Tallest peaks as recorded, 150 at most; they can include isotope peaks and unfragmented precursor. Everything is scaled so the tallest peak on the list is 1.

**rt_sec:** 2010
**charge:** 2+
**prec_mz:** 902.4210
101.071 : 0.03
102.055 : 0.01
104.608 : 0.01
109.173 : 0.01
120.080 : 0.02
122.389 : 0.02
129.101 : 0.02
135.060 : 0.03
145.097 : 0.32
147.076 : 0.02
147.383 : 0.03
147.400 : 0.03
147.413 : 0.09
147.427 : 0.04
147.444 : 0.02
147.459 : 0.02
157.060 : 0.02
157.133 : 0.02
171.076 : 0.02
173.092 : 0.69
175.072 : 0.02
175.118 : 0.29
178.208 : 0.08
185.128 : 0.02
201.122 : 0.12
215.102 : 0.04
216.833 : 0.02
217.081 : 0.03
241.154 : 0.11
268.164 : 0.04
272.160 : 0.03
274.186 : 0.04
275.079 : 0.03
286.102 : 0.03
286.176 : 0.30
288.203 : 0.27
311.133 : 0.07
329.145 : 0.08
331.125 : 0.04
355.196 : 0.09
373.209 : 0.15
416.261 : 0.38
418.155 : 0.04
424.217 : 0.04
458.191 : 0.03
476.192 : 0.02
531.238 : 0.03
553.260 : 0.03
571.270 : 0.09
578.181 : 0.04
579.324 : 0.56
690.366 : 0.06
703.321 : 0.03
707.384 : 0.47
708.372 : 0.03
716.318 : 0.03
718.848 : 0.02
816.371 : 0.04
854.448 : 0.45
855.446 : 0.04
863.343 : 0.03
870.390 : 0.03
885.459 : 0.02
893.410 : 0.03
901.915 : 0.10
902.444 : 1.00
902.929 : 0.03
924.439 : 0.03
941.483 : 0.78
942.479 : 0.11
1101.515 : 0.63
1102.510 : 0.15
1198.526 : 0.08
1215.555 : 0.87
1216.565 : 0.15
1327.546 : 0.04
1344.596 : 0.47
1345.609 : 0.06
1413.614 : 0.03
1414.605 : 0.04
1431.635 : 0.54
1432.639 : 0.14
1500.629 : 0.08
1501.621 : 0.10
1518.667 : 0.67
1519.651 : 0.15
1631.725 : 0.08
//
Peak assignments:
1215.555: y(9)
941.483: y(7)
173.092: b(2)
1518.667: y(12)
1101.515: y(8)
579.324: y(4)
1431.635: y(11)
1344.596: y(10)
707.384: y(5)
854.448: y(6)
416.261: y(3)
145.097: a(2)
286.176: b(3)
175.118: y(1)
288.203: y(2)
1519.651: y(12) 13C
1216.565: y(9) 13C
1102.510: y(8) 13C
373.209: b(4)
1432.639: y(11) 13C
201.122: int LS
942.479: y(7) 13C
1501.621: y(12)-NH3
355.196: b(4)-H2O
571.270: b(6)-H2O
1198.526: y(9)-NH3
1631.725: y(13)
1345.609: y(10) 13C
690.366: y(5)-NH3
418.155: int SSEN
1414.605: y(11)-NH3
816.371: y(13)^2+
855.446: y(6) 13C
268.164: b(3)-H2O
331.125: int SEN
703.321: b(7)
275.079: int NC[Carbamidomethyl]
716.318: y(11)^2+
893.410: precursor-H2O^2+
101.071: imm. Q
272.160: int ALS
863.343: b(8)
217.081: int SE
1413.614: y(11)-H2O
157.133: int AL-CO
185.128: int AL
175.072: int SS
147.076: int SS-CO
157.060: int SS-H2O
120.080: imm. F
102.055: imm. E
Sequence: TALSSENC[Carbamidomethyl]SFQYQLR (99%)
Modifications: carbamidomethylation on C8
Elemental formula: C76H118N22O27S
Calculated mass: 1802.8257 Da
Mass error: +0.9 ppm
Backbone bonds with an ion: 13 of 14
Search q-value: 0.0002
Order taken from the database: T1-A2

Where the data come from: Experimental condition: run type: standard; material: synthetic tryptic peptide pool. Instrument and fragmentation method: Orbitrap Fusion ETD, HCD. Material: synthetic peptides.